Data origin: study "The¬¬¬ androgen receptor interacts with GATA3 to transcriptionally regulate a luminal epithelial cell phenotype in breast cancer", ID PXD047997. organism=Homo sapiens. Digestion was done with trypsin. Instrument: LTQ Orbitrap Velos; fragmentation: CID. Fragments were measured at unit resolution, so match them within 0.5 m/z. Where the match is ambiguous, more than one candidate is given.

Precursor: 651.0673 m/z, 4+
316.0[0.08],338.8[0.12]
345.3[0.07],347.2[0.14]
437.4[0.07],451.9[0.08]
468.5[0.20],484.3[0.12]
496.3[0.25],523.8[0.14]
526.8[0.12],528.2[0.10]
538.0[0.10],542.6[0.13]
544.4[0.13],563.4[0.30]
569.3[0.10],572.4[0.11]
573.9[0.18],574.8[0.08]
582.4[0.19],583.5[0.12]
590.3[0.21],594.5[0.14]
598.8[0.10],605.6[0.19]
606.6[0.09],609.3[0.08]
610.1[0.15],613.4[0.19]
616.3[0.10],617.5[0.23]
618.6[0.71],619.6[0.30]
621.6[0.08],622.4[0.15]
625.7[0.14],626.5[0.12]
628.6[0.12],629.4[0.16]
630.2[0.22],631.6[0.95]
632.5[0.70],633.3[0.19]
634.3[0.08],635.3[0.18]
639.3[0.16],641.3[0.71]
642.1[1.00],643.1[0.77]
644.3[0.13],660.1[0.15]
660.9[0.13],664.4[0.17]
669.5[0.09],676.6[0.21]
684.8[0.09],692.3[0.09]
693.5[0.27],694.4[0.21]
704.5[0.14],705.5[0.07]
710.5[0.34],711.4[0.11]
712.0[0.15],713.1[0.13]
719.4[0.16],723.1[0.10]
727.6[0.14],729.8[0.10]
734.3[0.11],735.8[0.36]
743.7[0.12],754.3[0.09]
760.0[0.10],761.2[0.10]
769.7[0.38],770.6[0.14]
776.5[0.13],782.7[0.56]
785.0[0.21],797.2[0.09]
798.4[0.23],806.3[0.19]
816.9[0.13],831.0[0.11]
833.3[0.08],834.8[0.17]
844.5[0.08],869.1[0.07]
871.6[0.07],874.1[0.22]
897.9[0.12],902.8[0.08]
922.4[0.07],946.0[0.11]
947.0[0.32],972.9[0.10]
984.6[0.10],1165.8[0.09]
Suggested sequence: QKPQEVPQEN[Deamidated]GMEDPSISFSKPK - likely, 70% or QKPQEVPQ[Deamidated]ENGMEDPSISFSKPK - unlikely, 10% or Q[Deamidated]KPQEVPQENGMEDPSISFSKPK - unlikely, 10% or QKPQ[Deamidated]EVPQENGMEDPSISFSKPK - unlikely, 5%
Protein: Nucleolar protein 56 (NOP56, O00567) | Position in protein: 485-507 | Species: Homo sapiens | Neutral mass: 2600.240 Da
Labelled peaks under the best match:
b_10++: 590.3
b_11++: 618.6
y_17+++: 631.6
b_6-H2O: 692.3
y_6: 693.5
b_6: 710.5
b_6 13C: 711.4
y_13++: 712.0
y_14++: 769.7
y_21+++: 782.7
b_14++ or y_7: 806.3
y_16++: 897.9